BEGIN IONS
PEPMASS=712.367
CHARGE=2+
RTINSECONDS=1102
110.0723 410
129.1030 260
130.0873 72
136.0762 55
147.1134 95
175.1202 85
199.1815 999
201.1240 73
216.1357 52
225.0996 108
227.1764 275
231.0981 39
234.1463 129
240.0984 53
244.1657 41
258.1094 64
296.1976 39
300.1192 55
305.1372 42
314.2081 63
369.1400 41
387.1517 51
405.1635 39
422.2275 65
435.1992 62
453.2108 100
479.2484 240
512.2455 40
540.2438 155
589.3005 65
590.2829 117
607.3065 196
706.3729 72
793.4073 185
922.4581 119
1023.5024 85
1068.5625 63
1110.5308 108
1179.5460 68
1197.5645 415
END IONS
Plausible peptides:
  IISSTESVQGSTSK | confident
Modified residues: none; Explained intensity: 75%; Protein: Heat shock protein 75 kDa, mitochondrial (TRAP1, Q12931); Specificity: one end was not made by the enzyme; Order not shown by the fragments: S11-T12
Fragment ions: 147.11 (y1), 234.15 (y2), 422.23 (y4), 479.25 (y5), 607.31 (y6), 706.37 (y7), 793.41 (y8), 922.46 (y9), 1023.50 (y10), 1110.53 (y11), 1197.56 (y12), 227.18 (b2), 314.21 (b3), 129.10 (y1-H2O), 130.09 (y1-NH3), 216.14 (y2-H2O), 589.30 (y6-H2O), 590.28 (y6-NH3), 453.21 (y9-NH3(2+)), 1179.55 (y12-H2O), 296.20 (b3-H2O), 199.18 (a2), 201.12 (int IS), 231.10 (int TE), 405.16 (int SSTE)

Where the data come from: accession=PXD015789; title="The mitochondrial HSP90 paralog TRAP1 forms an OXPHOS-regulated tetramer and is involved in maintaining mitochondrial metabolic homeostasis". The sample material stems from Homo sapiens. Experimental condition: strain: HEK293T; material: mitochondrial lysate pull-down; treatment: bait: TRAP1 wild type. Protease: trypsin. Data were collected with HCD fragmentation on Q Exactive.